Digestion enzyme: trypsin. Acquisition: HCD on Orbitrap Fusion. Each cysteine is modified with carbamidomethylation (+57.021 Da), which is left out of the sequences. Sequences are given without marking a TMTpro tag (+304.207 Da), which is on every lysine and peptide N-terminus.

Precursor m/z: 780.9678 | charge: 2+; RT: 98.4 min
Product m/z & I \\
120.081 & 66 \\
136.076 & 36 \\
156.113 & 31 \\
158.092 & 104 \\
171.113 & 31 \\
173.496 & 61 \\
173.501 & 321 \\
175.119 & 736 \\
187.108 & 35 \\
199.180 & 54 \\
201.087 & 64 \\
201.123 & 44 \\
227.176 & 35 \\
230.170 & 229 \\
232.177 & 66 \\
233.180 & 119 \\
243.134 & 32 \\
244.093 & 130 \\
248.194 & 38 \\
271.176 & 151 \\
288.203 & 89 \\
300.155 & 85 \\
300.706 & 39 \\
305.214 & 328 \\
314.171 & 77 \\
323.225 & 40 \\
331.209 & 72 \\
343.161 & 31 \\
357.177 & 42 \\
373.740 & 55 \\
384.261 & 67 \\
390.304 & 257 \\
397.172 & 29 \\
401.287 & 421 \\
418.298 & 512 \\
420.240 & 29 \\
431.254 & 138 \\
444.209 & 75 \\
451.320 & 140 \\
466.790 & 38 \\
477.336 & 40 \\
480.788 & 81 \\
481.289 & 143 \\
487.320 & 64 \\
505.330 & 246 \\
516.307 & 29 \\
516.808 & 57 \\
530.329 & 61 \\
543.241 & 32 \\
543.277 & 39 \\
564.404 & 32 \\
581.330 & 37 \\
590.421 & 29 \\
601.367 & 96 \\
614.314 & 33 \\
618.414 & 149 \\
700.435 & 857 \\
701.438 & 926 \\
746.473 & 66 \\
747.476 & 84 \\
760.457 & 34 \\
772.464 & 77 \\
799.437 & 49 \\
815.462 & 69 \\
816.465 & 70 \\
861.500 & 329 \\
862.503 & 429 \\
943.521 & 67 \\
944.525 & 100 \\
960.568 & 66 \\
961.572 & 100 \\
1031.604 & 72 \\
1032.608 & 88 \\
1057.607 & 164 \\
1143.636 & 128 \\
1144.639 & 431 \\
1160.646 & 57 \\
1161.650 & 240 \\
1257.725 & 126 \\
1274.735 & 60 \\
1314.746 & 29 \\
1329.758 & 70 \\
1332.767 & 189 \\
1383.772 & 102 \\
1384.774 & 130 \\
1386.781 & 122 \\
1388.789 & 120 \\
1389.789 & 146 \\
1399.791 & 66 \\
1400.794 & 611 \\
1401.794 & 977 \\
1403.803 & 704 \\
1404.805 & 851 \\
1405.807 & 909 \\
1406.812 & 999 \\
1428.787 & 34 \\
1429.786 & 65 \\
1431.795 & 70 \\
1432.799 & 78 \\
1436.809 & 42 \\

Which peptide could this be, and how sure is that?
LSLQDVAELLR - 0.99

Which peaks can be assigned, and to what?
y_6 700.44, y_1 175.12, b_1 418.30, y_3 401.29, b_5 861.50, whole tag 305.21, a_1 390.30, b_2 505.33, y_2-17 271.18, b_3 618.41, y_10 1143.64, y_1-17 158.09, y_5 601.37, y_2 288.20, b_7 isotope 1032.61, int. VAE 300.16, int. AEL 314.17, int. SLQD 444.21, b_7 1031.60, y_7 isotope 816.47, y_7 815.46, y_3-17 384.26, y_8 943.52, b_4 746.47, b_6 960.57, b_2-18 487.32, y_4 530.33, b_8 1160.65, int. LQD 357.18, a_2 477.34, int. QDV 343.16, a_3 590.42

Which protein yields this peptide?
Sirtuin 3 (Sirt3, A0A8I5XWT5), residues 71 to 81.

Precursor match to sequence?
The expected m/z is 780.9677, making the error +0.2 ppm.

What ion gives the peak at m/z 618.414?
Ion b_3 is the peak at m/z 618.414: the first 3 residues (LSL), charge 1+.